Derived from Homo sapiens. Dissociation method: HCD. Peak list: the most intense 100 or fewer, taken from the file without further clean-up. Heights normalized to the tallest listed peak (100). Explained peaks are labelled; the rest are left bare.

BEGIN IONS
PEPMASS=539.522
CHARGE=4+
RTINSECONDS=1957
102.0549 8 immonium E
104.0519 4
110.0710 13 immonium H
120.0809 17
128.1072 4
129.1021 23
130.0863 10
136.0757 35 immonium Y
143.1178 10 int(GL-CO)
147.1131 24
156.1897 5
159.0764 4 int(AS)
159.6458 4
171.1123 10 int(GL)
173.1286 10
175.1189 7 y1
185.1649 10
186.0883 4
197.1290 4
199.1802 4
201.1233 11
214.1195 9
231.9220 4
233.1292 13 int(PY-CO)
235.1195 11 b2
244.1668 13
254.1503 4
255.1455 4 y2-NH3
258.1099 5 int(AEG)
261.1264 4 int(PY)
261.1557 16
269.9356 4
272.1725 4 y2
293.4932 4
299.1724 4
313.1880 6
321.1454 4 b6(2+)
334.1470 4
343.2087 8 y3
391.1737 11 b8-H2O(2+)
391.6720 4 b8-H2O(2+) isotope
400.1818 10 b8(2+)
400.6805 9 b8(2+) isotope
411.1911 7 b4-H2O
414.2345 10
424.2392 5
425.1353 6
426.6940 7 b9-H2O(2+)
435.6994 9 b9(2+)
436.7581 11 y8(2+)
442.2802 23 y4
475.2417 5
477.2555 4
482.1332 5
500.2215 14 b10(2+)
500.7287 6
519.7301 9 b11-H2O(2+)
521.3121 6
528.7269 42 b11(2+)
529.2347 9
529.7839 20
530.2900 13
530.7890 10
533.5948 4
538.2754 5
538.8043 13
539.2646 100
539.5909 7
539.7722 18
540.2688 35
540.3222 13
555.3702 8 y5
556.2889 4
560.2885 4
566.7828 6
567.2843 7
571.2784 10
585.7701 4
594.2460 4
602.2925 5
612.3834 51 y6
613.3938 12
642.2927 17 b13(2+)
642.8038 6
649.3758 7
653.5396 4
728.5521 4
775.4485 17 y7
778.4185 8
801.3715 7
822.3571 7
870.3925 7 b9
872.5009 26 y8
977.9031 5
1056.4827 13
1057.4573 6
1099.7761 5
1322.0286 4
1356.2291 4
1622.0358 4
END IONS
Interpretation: HPHGPDASAEGLNPYGLVAPR (confidence 0.99)
Modifications: none; Chemical formula: C95H143N29O29; Theoretical neutral mass: 2154.0606 Da; Bonds covered: 14 of 20; Observed mass: 2154.059 Da; Order not shown by the fragments: H1-P2, H3-D6, A7-S8, L12-N13